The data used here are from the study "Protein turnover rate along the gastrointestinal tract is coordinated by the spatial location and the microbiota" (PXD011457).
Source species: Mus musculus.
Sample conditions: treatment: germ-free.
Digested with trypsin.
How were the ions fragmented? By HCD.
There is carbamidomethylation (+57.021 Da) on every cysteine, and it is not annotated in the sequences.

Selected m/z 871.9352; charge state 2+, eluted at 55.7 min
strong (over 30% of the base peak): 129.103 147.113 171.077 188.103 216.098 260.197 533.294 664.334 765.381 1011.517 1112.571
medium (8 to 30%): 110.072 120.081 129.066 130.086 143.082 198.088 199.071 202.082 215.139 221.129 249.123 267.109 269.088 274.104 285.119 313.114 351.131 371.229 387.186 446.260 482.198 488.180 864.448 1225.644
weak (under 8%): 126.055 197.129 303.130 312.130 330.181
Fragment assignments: 120.081 [imm(F)], 129.103 [y1-H2O], 130.086 [y1-NH3], 147.113 [y1], 188.103 [a2], 197.129 [int(TL-H2O)], 198.088 [b2-H2O], 199.071 [b2-NH3], 202.082 [int(NS)], 215.139 [int(TL)], 216.098 [b2], 221.129 [int(TF-CO)], 249.123 [int(TF)], 260.197 [y2], 274.104 [int(SGE)], 285.119 [int(TNS-H2O)], 303.130 [int(TNS)], 312.130 [b3-H2O], 313.114 [b3-NH3], 371.229 [y3-H2O], 387.186 [int(SGEL)], 446.260 [y4], 533.294 [y5], 664.334 [y6], 765.381 [y7], 864.448 [y8], 1011.517 [y9], 1112.571 [y10], 1225.644 [y11]
First choice: NTNSTLTFVTMSGELK
Confidence: very high, 99%
Not ruled out: none found
Elemental formula: C74H123N19O27S; Calculated monoisotopic mass: 1741.8557 Da; Bonds covered: 11 of 15; Taxon: Mus musculus; Order taken from the database: N1-T2, N3-T5, G13-E14